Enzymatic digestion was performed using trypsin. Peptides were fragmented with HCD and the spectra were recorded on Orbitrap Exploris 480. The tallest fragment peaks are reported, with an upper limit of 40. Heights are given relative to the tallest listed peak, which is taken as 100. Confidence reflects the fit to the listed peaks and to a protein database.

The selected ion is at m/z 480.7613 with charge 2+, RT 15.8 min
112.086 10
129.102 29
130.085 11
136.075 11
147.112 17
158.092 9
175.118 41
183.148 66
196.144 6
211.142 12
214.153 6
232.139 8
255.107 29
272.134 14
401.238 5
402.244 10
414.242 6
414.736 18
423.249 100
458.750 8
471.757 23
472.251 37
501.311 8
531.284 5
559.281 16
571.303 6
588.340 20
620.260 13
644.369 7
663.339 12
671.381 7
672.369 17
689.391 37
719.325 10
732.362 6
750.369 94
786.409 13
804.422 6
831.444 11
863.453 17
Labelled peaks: 112.086 imm. R-NH3, 158.092 y1-NH3, 175.118 y1, 255.107 b2-NH3, 272.134 b2, 401.238 internal-TSVL, 402.244 y3, 414.242 y7-H2O++, 414.736 y7-NH3++, 423.249 y7++, 471.757 p-H2O++, 472.251 p-NH3++, 501.311 y4, 531.284 a5, 559.281 b5, 588.340 y5, 644.369 a6, 671.381 y6-H2O, 672.369 b6, 689.391 y6, 786.409 b7
Proposed peptide: DRTSVLNR, 0.99
Mods: none
Formula: C38H69N15O14
Theoretical neutral mass: 959.5148 Da
Error: -7.1 ppm
Share of listed intensity explained: 56%
Bonds covered: 7 of 7
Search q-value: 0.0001
Neutral mass: 959.508 Da
Residues the ladder does not order: none